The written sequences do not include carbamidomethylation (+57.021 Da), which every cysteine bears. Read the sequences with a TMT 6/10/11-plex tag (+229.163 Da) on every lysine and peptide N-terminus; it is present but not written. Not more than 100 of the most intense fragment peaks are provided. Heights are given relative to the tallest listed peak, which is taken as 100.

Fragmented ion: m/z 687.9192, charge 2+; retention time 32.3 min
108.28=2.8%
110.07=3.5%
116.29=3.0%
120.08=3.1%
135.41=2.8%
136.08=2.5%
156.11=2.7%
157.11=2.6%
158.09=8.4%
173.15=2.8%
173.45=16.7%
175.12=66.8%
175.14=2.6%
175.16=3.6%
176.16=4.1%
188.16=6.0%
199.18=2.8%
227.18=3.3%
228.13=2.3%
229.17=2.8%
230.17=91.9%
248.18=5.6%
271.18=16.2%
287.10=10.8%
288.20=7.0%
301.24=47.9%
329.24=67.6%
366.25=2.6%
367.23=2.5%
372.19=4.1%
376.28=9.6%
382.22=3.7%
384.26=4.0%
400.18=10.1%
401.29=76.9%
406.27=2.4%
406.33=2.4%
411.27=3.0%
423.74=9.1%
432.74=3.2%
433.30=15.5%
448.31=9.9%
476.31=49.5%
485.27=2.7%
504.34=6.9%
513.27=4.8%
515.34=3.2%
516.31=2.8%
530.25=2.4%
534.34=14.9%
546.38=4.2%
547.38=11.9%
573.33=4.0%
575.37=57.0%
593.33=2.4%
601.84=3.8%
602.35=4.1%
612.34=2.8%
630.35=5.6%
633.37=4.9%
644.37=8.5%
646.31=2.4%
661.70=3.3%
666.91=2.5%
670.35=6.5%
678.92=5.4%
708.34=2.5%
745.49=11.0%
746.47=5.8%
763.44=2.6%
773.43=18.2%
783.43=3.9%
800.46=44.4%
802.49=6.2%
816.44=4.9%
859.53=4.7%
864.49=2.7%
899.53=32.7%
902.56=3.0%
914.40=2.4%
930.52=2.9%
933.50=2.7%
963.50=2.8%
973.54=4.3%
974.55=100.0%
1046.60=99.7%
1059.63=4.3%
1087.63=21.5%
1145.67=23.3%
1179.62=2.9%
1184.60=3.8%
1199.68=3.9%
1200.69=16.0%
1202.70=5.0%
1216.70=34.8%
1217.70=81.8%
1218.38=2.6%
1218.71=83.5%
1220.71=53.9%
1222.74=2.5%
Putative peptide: VFVIGGGDILR 99%
Modifications: only the fixed ones
Calculated mass: 1373.8234 Da
Error: +0.3 ppm
Bond coverage: 9 of 10
Precursor neutral mass: 1373.824 Da
Order not fixed by the main ion series: I4-G5
Marked peaks: 120.08: imm(F); 157.11: y1-H2O+; 158.09: y1-NH3+; 175.12: y1+; 199.18: internal-IL-CO; 227.18: internal-IL; 228.13: internal-IGG; 230.17: cleaved tag; 271.18: y2-NH3+; 287.10: internal-GGGD; 288.20: y2+; 301.24: a1+; 329.24: b1+; 384.26: y3-NH3+; 401.29: y3+; 448.31: a2+; 476.31: b2+; 516.31: y4+; 547.38: a3+; 573.33: y5+; 575.37: b3+; 630.35: y6+; 670.35: y7-NH3+; 745.49: b5+; 783.43: y8-NH3+; 800.46: y8+; 859.53: b7+; 899.53: y9+; 974.55: b8+; 1046.60: y10+; 1059.63: a9+; 1087.63: b9+

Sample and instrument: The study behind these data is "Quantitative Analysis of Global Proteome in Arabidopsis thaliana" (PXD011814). The specimen is from Arabidopsis thaliana. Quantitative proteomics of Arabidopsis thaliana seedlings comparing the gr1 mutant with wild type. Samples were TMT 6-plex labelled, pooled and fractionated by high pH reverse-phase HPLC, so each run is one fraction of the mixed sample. Experimental condition: material: seedling. Proteolysis: trypsin. Fragmentation by HCD; spectra measured on Q Exactive.